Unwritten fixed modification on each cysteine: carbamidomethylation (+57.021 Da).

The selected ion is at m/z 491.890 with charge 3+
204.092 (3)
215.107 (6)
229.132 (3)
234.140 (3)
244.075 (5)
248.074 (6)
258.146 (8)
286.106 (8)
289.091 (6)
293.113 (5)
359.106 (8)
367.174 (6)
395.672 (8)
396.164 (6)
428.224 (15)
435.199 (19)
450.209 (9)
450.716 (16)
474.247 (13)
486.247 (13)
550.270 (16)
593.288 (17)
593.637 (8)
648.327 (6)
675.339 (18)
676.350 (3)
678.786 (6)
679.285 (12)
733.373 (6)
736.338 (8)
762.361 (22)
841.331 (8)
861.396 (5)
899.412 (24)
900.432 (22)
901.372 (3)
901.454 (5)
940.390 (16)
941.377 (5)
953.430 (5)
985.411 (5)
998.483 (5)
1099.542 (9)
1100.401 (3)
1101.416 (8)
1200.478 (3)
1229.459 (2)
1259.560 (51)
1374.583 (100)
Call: VDCTVHNNVCQK (prob. 0.99)
Formula: C58H96N20O21S2
Share of listed intensity explained: 53%
Identified fragments: 258.146 = y2-NH3, 435.199 = y3, 450.209 = y7²⁺, 550.270 = y9²⁺, 678.786 = y11-H2O²⁺, 679.285 = y11-NH3²⁺, 762.361 = y6, 899.412 = y7, 940.390 = b8, 998.483 = y8, 1099.542 = y9, 1259.560 = y10, 1374.583 = y11

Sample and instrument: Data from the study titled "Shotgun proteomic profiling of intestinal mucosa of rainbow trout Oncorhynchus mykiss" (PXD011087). Sample from Oncorhynchus mykiss. The sample: material: posterior intestinal mucosa; treatment: mock exposure (sterile tryptic soya broth); time: 3 days post exposure; extract: FASP tryptic digest. Digestion was done with trypsin. Acquisition instrument: TripleTOF 5600.